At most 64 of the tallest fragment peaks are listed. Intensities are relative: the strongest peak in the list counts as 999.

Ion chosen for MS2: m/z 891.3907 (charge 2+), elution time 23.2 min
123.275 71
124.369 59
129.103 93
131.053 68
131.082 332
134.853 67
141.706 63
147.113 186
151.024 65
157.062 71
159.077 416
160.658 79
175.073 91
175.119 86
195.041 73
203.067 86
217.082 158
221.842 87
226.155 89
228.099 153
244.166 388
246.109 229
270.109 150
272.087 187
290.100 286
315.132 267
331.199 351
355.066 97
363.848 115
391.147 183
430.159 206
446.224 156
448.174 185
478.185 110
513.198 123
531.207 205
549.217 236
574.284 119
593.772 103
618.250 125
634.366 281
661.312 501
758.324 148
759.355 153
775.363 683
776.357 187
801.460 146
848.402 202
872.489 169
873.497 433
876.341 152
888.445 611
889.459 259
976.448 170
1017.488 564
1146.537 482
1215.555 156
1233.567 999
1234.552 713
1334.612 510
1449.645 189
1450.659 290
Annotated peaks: 129.103: y1-H2O, 131.082: a2, 147.113: y1, 157.062: SS-H2O internal, 159.077: b2, 175.073: SS internal, 203.067: SD internal, 217.082: DT internal, 226.155: y2-H2O, 228.099: b3-H2O, 244.166: y2, 246.109: b3, 272.087: SSD-H2O internal, 290.100: SSD internal, 315.132: b4-H2O, 331.199: y3, 391.147: SSDT internal, 430.159: b5-H2O, 446.224: y4, 448.174: b5, 531.207: b6-H2O, 549.217: b6, 574.284: y5, 661.312: y6, 775.363: y7, 888.445: y8, 1017.488: y9, 1146.537: y10, 1215.555: y11-H2O, 1233.567: y11, 1334.612: y12, 1449.645: y13, 1450.659: y13 13C
Putative peptide: SASSDTSEELNSQDSPK
Confidence: 0.99
Formula: C69H112N20O35; Theoretical neutral mass: 1780.7599 Da; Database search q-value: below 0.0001; Protein: Na(+)/H(+) exchange regulatory cofactor NHE-RF1 (Nherf1, P70441); Organism: Mus musculus; Neutral mass: 1780.767 Da; Residues the ladder does not order: S1-A2

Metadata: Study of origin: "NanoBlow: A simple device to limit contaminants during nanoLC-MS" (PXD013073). The sample under study is from Mus musculus. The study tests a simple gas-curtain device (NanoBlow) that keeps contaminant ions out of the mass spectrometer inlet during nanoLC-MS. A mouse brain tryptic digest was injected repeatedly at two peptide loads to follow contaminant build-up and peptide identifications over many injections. The sample: material: brain tryptic digest; dose: 100 ng peptide injected. The peptides come from proteins digested with trypsin. The peptide ions were fragmented by HCD; the mass spectrometer was Q Exactive.